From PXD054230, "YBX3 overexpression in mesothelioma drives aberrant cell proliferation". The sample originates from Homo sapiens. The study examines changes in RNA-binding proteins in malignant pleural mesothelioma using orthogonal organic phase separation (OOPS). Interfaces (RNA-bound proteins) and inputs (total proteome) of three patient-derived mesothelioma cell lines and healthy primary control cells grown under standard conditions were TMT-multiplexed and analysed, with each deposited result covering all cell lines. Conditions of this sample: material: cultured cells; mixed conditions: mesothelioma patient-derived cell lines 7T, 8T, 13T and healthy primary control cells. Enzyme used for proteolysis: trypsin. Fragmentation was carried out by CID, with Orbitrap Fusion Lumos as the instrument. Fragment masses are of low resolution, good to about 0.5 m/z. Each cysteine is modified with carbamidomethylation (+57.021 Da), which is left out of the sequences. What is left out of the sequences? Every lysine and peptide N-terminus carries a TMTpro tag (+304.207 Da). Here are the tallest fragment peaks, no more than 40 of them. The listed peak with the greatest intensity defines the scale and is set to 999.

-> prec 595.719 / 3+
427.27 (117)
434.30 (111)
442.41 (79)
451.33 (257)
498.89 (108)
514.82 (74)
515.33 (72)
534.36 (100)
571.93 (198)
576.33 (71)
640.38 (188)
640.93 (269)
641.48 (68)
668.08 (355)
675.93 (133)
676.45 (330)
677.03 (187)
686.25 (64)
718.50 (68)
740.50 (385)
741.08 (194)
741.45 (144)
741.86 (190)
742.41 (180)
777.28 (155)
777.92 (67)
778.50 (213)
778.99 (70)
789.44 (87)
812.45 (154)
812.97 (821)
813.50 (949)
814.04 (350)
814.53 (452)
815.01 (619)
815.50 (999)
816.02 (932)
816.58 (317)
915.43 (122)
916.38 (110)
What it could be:
- EAAAAALKK	probable, 90%
Chemical formula: C62[13C]21H144N14[15N]6O21
Calculated monoisotopic mass: 1784.1342 Da
Explained intensity: 18%
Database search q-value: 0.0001
Taxon: Homo sapiens
Observed mass: 1784.135 Da
Marked peaks: 434.30: b(1) | 442.41: y(2)^2+ | 451.33: y(1) | 498.89: y(3)^2+ | 534.36: y(4)^2+ | 576.33: b(3) | 640.93: y(7)^2+ | 668.08: b(8)^2+ | 676.45: y(8)^2+ | 718.50: b(5) | 789.44: b(6)